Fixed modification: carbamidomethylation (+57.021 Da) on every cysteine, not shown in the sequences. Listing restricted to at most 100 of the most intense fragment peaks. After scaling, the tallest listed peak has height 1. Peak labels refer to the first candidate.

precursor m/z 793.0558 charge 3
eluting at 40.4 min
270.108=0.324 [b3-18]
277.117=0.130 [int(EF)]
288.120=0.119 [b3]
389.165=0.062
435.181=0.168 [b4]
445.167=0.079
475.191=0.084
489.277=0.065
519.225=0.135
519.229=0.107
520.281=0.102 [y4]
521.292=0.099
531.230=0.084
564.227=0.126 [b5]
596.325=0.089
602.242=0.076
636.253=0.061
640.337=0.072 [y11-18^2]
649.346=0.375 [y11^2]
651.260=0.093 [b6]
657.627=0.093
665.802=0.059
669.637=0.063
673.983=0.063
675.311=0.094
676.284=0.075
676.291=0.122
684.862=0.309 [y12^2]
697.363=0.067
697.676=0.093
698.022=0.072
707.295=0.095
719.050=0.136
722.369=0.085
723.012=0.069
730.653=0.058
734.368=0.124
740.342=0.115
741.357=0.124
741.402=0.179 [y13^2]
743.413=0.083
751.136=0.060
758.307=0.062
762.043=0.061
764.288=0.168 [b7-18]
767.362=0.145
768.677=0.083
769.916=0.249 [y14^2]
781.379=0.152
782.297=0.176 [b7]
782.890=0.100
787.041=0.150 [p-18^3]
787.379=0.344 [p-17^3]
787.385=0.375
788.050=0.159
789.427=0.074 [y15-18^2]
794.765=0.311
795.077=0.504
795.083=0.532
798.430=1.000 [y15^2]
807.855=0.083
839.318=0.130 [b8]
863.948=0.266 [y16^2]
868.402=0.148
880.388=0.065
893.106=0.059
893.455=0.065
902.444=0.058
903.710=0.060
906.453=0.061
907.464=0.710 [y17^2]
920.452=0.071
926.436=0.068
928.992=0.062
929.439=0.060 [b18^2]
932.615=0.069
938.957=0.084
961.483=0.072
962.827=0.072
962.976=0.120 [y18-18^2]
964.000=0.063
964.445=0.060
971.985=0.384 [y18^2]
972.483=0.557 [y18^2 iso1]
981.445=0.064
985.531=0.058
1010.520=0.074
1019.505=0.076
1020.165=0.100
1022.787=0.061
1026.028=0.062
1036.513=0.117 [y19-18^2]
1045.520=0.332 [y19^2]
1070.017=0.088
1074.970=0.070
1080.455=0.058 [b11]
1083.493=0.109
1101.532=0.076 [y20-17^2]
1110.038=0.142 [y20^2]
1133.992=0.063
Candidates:
#1 GTEFESMGGLAPDHTTILPFTR (firm)
PTMs: none
Elemental formula: C105H161N27O34S
Precursor mass error: +1.5 ppm
Bonds covered: 11 of 21
Neutral mass: 2376.146 Da
Order taken from the database: G1-T2, P12-L18, P19-R22

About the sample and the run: The sample originates from Flavobacterium sp. F52. The sample: strain: DSM2064 (UW101); material: whole cells; medium: minimal A medium with glucose. Cleavage enzyme: trypsin. Instrument for these spectra: Orbitrap Fusion.